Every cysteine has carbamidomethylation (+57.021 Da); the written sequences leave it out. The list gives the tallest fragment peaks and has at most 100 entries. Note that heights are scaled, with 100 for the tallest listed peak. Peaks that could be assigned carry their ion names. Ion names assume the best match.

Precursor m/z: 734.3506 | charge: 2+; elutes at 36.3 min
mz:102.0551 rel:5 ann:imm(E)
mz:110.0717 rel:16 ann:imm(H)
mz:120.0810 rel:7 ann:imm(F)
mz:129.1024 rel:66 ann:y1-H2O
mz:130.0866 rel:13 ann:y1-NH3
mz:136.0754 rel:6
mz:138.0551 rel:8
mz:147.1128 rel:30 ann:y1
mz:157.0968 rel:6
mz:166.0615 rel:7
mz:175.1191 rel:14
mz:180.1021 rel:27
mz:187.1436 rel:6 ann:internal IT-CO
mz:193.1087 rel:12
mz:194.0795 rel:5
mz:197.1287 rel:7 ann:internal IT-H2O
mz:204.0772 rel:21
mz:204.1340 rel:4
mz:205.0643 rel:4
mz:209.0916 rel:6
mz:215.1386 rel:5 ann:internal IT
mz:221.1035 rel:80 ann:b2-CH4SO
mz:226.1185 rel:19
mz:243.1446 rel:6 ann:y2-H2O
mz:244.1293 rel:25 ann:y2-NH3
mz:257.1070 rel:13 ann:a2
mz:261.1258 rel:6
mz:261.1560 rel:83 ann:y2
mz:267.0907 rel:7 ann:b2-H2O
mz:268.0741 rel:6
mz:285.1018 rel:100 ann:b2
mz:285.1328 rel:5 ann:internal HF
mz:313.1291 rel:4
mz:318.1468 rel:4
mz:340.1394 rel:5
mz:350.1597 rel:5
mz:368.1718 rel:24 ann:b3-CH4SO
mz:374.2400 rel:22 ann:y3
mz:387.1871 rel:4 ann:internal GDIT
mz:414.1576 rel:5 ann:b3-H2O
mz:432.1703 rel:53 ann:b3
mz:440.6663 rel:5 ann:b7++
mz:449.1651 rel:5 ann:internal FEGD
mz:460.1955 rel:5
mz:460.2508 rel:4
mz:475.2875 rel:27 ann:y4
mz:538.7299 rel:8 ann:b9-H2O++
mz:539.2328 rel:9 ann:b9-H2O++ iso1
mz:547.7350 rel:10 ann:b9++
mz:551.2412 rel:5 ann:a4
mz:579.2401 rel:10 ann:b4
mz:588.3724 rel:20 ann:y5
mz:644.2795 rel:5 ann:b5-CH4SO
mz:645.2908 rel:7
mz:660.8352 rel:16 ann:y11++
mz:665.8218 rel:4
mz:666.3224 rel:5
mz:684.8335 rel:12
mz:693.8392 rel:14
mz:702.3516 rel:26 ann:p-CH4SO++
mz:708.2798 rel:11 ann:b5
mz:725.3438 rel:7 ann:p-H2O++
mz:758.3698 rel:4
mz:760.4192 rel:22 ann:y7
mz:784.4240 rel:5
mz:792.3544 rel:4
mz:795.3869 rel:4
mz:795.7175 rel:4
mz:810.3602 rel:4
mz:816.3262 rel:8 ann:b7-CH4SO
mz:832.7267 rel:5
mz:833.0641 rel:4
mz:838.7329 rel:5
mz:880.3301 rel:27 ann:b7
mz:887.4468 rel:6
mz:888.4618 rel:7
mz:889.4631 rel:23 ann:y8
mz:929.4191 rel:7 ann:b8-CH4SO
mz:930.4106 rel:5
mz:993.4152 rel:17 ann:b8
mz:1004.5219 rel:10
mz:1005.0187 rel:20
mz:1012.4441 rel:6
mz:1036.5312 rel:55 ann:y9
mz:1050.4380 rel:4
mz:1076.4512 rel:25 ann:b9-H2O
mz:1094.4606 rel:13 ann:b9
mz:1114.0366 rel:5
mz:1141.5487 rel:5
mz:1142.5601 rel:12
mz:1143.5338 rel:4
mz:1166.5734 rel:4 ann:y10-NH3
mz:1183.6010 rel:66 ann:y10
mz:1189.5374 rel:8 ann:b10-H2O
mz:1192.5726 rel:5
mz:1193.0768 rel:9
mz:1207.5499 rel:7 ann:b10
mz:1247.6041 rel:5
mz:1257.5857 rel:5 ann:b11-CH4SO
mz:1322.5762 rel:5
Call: M[+15.9949]HFFEGDITINK, 0.99
Mods: oxidation on M1 | Error: +0.2 ppm | Cleavages seen: 10 of 11 | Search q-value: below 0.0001 | Stretches of unproven order: G6-D7

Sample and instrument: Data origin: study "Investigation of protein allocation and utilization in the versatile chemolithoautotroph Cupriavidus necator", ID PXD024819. Source organism: Cupriavidus necator H16. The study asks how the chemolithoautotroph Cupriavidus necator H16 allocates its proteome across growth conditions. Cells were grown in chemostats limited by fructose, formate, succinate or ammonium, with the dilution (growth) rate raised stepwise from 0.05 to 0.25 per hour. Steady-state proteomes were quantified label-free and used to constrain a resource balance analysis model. Conditions of this sample: strain: H16 (DSM 428); genome: GCA_000009285.2; material: whole cells; setting: chemostat steady state; medium: minimal medium, ammonium limitation (fructose carbon source); dilution rate: 0.25 per hour. Protease: trypsin. Run on Q Exactive HF, fragmented with HCD.